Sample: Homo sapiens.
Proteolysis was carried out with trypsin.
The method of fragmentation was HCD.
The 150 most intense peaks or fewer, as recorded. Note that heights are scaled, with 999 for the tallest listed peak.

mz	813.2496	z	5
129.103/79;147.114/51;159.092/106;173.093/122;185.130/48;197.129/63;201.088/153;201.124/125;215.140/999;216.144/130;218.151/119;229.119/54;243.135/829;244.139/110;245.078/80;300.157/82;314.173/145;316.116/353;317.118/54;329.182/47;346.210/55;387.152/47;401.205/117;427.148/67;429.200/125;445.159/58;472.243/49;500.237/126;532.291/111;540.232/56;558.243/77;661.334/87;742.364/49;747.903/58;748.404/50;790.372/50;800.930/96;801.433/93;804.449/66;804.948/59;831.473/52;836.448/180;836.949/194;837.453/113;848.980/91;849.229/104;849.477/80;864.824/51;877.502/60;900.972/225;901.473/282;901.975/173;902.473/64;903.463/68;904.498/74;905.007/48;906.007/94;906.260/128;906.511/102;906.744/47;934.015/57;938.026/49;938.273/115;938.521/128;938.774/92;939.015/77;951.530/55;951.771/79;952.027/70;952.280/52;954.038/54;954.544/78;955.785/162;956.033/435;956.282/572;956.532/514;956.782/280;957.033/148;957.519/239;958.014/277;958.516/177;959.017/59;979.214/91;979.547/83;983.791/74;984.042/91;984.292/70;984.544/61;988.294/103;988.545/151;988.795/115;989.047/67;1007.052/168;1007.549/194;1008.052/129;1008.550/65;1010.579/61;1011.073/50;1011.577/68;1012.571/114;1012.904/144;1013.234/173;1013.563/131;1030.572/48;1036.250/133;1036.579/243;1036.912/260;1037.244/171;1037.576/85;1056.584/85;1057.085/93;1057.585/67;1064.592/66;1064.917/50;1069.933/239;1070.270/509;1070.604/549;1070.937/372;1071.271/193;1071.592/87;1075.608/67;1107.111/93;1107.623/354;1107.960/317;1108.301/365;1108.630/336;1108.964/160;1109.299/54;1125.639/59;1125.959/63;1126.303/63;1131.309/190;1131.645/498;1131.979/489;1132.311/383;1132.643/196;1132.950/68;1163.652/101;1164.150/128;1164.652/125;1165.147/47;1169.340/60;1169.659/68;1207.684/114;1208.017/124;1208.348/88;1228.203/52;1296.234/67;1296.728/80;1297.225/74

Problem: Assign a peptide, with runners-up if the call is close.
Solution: {"LEAEDIALTATSQKHKLTVVLEAVNRSLQLEEWQAK": "high, 98%"}

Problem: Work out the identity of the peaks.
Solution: 147.11 = y1+; 218.15 = y2+; 346.21 = y3+; 532.29 = y4+; 661.33 = y5+; 790.37 = y6+; 903.46 = y7+; 800.93 = y13++; 836.45 = y14++; 900.97 = y15++; 957.52 = y16++; 1007.05 = y17++; 1056.58 = y18++; 1107.11 = y19++; 1163.65 = y20++; 1296.23 = y22++; 1012.57 = y26+++; 1036.25 = y27+++; 1069.93 = y28+++; 1107.62 = y29+++; 1131.31 = y30+++; 243.14 = b2+; 314.17 = b3+; 558.24 = b5+; 742.36 = b7+; 1131.65 = b21++; 129.10 = y1-H2O+; 201.12 = y2-NH3+; 329.18 = y3-NH3+; 540.23 = b5-H2O+; 215.14 = a2+; 173.09 = internal TA; 185.13 = internal IA; 201.09 = internal EA; 229.12 = internal DI; 245.08 = internal ED; 300.16 = internal DIA; 316.12 = internal AED; 429.20 = internal AEDI; 445.16 = internal EAED; 500.24 = internal QLEE; 159.09 = imm W; 216.14 = a2+ M+1; 244.14 = b2+ M+1; 317.12 = internal AED M+1; 801.43 = y13++ M+1; 836.95 = y14++ M+1; 837.45 = y14++ M+2; 901.47 = y15++ M+1; 901.98 = y15++ M+2; 902.47 = y15++ M+3; 958.01 = y16++ M+1; 958.52 = y16++ M+2; 959.02 = y16++ M+3; 1007.55 = y17++ M+1; 1008.05 = y17++ M+2; 1008.55 = y17++ M+3; 1012.90 = y26+++ M+1; 1013.23 = y26+++ M+2; 1013.56 = y26+++ M+3; 1036.58 = y27+++ M+1; 1036.91 = y27+++ M+2; 1037.24 = y27+++ M+3; 1057.09 = y18++ M+1; 1057.59 = y18++ M+2; 1070.27 = y28+++ M+1; 1070.60 = y28+++ M+2; 1070.94 = y28+++ M+3; 1107.96 = y29+++ M+1; 1108.30 = y29+++ M+2; 1108.63 = y29+++ M+3; 1164.15 = y20++ M+1; 1164.65 = y20++ M+2; 1165.15 = y20++ M+3; 1296.73 = y22++ M+1; 1297.23 = y22++ M+2

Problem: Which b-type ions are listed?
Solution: b2, b3, b5, b7 and b21.

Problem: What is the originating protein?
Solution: Gamma-parvin (PARVG, Q9HBI0), residues 90 to 125.

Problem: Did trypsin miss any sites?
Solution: No cut occurred after K14, K16 and R26, so the count is 3.